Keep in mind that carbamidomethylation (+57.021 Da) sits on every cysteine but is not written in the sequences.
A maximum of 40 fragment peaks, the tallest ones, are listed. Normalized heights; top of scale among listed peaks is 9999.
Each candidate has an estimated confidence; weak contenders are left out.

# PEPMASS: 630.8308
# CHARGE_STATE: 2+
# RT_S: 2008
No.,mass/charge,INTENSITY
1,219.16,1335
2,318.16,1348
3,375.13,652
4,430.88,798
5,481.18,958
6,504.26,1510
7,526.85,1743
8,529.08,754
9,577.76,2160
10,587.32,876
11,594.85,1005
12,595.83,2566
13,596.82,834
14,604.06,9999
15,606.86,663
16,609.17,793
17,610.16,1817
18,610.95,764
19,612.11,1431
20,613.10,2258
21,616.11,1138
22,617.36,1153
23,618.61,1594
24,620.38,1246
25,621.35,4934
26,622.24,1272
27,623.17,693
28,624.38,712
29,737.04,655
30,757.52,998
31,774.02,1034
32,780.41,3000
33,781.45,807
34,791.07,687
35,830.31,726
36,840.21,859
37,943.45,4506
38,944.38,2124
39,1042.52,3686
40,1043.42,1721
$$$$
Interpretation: FAVYYLELDK
Assignment confidence: 0.99
Other candidates: nothing close
Modifications: none
Precursor error: +2.6 ppm
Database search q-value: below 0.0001
Neutral mass: 1259.647 Da
Order taken from the database: F1-A2, L8-K10
Annotated peaks: 375.13: y3 +LDK, 504.26: y4 +E, 617.36: y5 +L, 780.41: y6 +Y, 943.45: y7 +Y, 1042.52: y8 +V, 219.16: b2 +FA, 318.16: b3 +V, 481.18: b4 +Y, 757.52: b6 +YL, 621.35: prec-H2O 2+, 781.45: y6 isotope, 944.38: y7 isotope, 1043.42: y8 isotope

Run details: The sample is from Eubacterium limosum. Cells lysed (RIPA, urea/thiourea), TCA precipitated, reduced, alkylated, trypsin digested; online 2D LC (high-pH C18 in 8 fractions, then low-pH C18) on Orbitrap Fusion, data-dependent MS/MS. Experimental condition: strain: ATCC 8486; genome: CP019962.1; material: cells; treatment: gamma-butyrobetaine as growth substrate; dose: 50 mM; medium: defined anaerobic low salt medium. Enzyme: trypsin. The data come from Orbitrap Fusion. MS2 resolution: low (0.5 m/z tolerance).